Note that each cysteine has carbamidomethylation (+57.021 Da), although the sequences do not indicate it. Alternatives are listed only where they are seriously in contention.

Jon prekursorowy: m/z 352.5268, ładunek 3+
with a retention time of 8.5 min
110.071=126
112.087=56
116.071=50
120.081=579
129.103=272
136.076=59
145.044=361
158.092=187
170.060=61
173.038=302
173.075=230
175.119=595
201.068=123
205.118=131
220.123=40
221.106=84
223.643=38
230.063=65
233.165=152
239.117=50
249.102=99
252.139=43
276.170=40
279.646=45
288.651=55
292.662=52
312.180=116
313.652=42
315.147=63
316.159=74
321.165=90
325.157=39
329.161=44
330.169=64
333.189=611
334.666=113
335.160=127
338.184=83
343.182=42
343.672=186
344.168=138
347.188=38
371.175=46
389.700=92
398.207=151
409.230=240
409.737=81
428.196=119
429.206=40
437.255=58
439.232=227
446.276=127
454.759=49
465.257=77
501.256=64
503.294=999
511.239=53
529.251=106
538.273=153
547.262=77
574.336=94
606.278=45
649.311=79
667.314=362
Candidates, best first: {"FLKEEPHR": "very strong, 99%"}
Elemental formula: C48H74N14O13 | Monoisotopic mass: 1054.5560 Da | Mass error: +2.5 ppm | Intensity explained: 34% | Bonds covered: 7 of 7 | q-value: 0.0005 | Organism: Bos taurus | Precursor neutral mass: 1054.559 Da | Residues whose order the peaks leave open: none
Fragment matches:
| m/z | ion |
|---|---|
| 110.071 | imm H |
| 112.087 | imm R-NH3 |
| 120.081 | imm F |
| 158.092 | y_1-NH3 |
| 175.119 | y_1 |
| 205.118 | y_3²⁺ |
| 233.165 | a_2 |
| 312.180 | y_2 |
| 325.157 | y_5-H2O²⁺ |
| 389.700 | y_6-NH3²⁺ |
| 398.207 | y_6²⁺ |
| 409.230 | y_3 |
| 454.759 | y_7²⁺ |
| 538.273 | y_4 |
| 649.311 | y_5-H2O |
| 667.314 | y_5 |

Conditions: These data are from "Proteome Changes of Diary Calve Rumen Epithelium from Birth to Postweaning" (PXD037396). The biological material was derived from Bos taurus. Experimental condition: strain: Holstein; material: rumen epithelium. Peptides were generated by digestion with trypsin. How were the spectra acquired? On Q Exactive HF, using HCD.